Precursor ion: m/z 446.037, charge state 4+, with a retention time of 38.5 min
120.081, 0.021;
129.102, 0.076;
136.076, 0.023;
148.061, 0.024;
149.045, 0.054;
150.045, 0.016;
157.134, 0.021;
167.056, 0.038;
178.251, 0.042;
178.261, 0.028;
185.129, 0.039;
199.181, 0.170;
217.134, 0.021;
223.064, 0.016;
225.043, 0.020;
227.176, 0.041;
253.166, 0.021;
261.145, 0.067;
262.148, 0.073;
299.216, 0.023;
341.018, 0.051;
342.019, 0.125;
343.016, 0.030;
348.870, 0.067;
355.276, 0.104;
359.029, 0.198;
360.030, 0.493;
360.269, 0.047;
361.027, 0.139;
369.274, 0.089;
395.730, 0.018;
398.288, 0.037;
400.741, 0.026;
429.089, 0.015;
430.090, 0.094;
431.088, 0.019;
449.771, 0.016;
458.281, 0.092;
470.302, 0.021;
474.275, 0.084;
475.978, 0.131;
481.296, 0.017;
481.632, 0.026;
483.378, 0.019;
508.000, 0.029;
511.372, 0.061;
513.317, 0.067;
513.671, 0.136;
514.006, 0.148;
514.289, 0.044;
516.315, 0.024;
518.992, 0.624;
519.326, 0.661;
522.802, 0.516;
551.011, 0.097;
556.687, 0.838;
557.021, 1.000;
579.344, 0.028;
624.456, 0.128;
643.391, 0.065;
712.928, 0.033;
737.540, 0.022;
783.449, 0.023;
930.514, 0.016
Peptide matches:
  LLIRKLPFQRLVRE, probability 98%
Elemental formula: C83H145N25O18 | Monoisotopic mass: 1780.1199 Da | Bond coverage: 10 of 13 | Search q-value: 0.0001 | Neutral mass: 1780.119 Da | Stretches of unproven order: Q9-R10, L11-R13
Assigned peaks: {"y13 3+ isotope": 557.021, "y13 3+": 556.687, "y12 3+ isotope": 519.326, "y12 3+": 518.992, "y8 2+": 522.802, "a2": 199.181, "b5": 624.456, "b6 2+": 369.274, "y7 2+": 474.275, "y8 3+": 348.870, "y10 2+": 643.391, "internal-LIRK": 511.372, "b6-H2O 2+": 360.269, "y8-NH3 2+": 514.289, "b2": 227.176, "internal-IRK": 398.288, "y11-NH3 2+": 712.928, "y9 2+": 579.344, "y6 2+": 400.741, "y11 3+ isotope": 481.632, "y4": 516.315, "y1": 148.061, "y6-NH3": 783.449, "b6": 737.540, "imm. F": 120.081, "y11 3+": 481.296, "y7-NH3": 930.514}

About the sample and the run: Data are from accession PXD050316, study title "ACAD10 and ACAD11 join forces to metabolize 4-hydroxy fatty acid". Organism of origin: Homo sapiens. Conditions of this sample: material: cell lysate affinity pull-down; extract: anti-HA pull-down. Protease: Glu-C. The instrument in this experiment was Orbitrap Fusion Lumos; ions were fragmented by HCD.